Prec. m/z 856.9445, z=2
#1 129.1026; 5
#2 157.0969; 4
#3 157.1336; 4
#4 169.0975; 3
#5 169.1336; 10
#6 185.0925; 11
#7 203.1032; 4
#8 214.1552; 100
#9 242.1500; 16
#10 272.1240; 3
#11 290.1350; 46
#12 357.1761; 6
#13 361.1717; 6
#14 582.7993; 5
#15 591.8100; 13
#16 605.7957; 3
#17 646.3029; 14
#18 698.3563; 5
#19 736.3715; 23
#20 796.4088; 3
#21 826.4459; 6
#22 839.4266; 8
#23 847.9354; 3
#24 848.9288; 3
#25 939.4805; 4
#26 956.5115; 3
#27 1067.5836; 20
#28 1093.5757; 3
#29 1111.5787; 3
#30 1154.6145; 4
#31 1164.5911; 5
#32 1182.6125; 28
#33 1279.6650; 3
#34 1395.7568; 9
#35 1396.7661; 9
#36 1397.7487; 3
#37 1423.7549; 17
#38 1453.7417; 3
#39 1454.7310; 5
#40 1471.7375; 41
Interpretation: [+57.0215]-AIPVSREEKPTSAPSS
ID confidence: unlikely
Precursor neutral mass: 1711.874 Da
Peak assignments:
m/z 214.1552: a2
m/z 290.1350: y3
m/z 1471.7375: y14
m/z 736.3715: y14 2+
m/z 1067.5836: b9
m/z 1423.7549: b13
m/z 242.1500: b2
m/z 646.3029: y7
m/z 185.0925: internal PS
m/z 1396.7661: a13 13C
m/z 1395.7568: a13
m/z 357.1761: internal PTSA
m/z 361.1717: y4
m/z 939.4805: b8
m/z 157.0969: internal PS-CO
m/z 847.9354: precursor-H2O 2+
m/z 272.1240: y3-H2O
m/z 169.0975: internal AP

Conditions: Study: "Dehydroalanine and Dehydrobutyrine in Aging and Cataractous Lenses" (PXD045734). The sample comes from Homo sapiens. Recorded for this sample: material: lens fiber cells; extract: urea-insoluble fraction. Digestion was done with trypsin. Run on Q Exactive, fragmented with HCD.